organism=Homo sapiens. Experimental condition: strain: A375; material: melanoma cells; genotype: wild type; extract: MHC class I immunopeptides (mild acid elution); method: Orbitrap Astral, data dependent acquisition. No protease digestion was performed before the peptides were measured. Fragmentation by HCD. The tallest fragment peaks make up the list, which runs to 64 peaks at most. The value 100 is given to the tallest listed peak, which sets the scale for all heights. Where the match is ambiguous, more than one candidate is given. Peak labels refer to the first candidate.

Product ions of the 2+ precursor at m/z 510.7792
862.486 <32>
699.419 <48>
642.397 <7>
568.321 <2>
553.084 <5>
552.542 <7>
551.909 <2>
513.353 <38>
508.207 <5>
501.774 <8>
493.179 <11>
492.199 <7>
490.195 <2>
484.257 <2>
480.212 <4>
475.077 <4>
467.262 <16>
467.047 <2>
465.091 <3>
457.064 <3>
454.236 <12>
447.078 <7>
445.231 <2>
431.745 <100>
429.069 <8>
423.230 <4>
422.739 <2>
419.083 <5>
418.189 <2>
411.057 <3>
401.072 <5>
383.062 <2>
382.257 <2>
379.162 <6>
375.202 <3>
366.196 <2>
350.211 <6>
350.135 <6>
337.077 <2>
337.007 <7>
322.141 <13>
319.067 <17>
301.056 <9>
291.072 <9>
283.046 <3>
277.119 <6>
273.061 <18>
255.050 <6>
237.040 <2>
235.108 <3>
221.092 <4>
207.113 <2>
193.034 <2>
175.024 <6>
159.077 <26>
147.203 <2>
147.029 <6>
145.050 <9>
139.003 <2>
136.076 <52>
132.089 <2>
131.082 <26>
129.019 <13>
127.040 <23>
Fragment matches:
ion	m/z
y4	513.353
y5	642.397
y6	699.419
y6++	350.211
y7	862.486
y7++	431.745
y8++	467.262
b2	159.077
b3	322.141
b4	379.162
b5	508.207
b8++	445.231
y7-H2O++	422.739
y7-NH3++	423.230
b5-H2O	490.195
a2	131.082
a5	480.212
precursor-H2O++	501.774
internal AY-CO	207.113
internal YG	221.092
internal AY	235.108
internal YGE	350.135
internal PRK	382.257
imm(Y)	136.076
Proposed sequence: SAYGEPRKL (very high, 99%)
Intensity explained: 63%
Cleavages seen: 6 of 8
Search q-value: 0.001
Protein: Melanoma-associated antigen 1 (MAGEA1, P43355)